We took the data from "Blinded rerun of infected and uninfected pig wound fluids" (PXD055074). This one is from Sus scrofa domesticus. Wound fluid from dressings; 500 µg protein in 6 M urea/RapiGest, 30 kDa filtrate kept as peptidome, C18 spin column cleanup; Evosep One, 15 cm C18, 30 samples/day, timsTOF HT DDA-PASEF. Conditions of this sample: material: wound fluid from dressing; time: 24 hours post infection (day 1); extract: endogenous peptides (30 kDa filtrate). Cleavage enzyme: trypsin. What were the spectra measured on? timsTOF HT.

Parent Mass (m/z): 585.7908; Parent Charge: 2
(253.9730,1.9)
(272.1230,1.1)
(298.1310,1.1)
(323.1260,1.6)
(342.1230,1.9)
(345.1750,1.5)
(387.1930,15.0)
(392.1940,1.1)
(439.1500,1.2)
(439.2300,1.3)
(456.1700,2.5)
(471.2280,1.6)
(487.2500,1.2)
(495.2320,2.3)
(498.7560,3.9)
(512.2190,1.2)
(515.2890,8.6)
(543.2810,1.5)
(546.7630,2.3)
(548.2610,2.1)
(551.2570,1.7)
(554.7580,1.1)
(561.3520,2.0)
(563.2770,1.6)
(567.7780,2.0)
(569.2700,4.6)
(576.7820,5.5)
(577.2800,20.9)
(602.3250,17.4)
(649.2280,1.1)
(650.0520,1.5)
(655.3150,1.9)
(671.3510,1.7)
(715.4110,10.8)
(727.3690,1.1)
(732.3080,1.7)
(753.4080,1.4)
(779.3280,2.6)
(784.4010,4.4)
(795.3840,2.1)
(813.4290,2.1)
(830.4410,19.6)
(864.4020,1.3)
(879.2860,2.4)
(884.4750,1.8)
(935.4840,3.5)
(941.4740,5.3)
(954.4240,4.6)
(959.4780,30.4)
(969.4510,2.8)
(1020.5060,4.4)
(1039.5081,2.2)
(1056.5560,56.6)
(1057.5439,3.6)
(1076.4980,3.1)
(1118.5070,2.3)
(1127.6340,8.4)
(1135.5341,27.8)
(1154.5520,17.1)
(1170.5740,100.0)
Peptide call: NPEDLSKPDR (99%)
Mods: none
Calculated mass: 1169.5677 Da
Mass error: -0.5 ppm
Explained intensity: 55%
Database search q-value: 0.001
Termini: one end was not made by the enzyme
Residues whose order the peaks leave open: N1-P2, P8-R10
Labelled peaks: 387.1930 (y3), 439.1500 (b4-NH3), 456.1700 (b4), 515.2890 (y4), 551.2570 (b5-H2O), 576.7820 (parent-H2O^2), 577.2800 (parent-NH3^2), 602.3250 (y5), 715.4110 (y6), 830.4410 (y7), 864.4020 (b8-NH3), 941.4740 (y8-H2O), 959.4780 (y8), 1039.5081 (y9-NH3), 1170.5740 (parent)